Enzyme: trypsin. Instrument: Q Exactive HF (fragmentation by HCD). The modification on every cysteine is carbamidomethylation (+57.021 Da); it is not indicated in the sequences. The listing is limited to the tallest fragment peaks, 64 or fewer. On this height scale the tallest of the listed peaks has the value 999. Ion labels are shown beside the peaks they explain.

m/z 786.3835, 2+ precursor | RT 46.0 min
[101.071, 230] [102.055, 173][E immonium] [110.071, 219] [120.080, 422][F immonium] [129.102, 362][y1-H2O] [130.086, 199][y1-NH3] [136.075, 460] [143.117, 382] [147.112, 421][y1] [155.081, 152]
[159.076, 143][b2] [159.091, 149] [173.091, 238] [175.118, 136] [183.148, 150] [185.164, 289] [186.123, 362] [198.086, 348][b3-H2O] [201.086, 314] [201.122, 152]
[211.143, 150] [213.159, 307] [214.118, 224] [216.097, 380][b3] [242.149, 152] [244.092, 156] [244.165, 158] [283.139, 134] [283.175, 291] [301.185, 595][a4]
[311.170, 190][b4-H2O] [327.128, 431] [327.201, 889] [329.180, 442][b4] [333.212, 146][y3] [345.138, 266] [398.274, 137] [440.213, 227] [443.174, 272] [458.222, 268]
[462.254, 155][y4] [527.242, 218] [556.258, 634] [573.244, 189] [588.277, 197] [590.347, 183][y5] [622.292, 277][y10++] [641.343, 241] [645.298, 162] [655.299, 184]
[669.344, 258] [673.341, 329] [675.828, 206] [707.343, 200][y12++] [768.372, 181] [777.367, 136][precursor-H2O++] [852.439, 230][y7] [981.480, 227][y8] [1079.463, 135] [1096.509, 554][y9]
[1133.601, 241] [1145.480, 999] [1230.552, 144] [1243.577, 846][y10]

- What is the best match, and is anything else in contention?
  GTGIFDEFDKESVK 99%

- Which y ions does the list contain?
  y1, y3, y4, y5, y7, y8, y9, y10 and y12.